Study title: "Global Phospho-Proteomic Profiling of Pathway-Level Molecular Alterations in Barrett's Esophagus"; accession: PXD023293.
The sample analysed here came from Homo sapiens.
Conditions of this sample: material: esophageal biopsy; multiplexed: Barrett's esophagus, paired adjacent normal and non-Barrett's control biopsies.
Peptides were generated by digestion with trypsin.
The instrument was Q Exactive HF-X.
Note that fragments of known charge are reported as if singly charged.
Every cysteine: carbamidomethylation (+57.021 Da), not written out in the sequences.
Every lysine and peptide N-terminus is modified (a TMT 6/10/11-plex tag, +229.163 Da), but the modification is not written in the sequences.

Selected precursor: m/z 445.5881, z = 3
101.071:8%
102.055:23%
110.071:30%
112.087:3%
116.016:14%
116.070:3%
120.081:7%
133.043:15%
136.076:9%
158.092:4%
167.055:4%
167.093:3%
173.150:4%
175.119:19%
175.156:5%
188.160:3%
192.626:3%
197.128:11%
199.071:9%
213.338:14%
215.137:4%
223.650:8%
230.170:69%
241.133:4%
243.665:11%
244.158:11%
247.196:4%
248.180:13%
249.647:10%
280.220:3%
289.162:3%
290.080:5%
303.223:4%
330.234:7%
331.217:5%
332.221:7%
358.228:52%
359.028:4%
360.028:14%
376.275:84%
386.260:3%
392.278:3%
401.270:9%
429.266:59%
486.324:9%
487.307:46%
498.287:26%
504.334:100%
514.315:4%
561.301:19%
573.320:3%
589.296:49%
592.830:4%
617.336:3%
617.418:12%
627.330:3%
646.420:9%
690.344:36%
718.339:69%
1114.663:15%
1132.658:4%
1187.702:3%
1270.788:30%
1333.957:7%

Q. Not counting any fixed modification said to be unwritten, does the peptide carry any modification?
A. No, there is none to report.

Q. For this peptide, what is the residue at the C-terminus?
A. Residue: lysine (K).

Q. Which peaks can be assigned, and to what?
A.
y2+	504.33
y1+	376.28
b4+	718.34
cleaved tag	230.17
b2+	429.27
b1+	358.23
b3+	589.30
y2-NH3+	487.31
a4+	690.34
imm(E)	102.06
a3+	561.30
imm(C(cam))	133.04
y3+	617.42
y2-NH3++	244.16
y2-H2O+	486.32
a2+	401.27
imm(Q)	101.07
a1+	330.23
internal-CE	290.08

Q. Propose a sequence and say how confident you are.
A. QACEIQK
P(correct): 99%

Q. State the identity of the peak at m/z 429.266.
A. The peak at m/z 429.266 belongs to b2+, i.e. the first 2 residues (QA), charge 1+.

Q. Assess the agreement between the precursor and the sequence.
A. Expected m/z 445.5883; deviation -0.4 ppm.

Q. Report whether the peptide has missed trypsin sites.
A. Count: 0.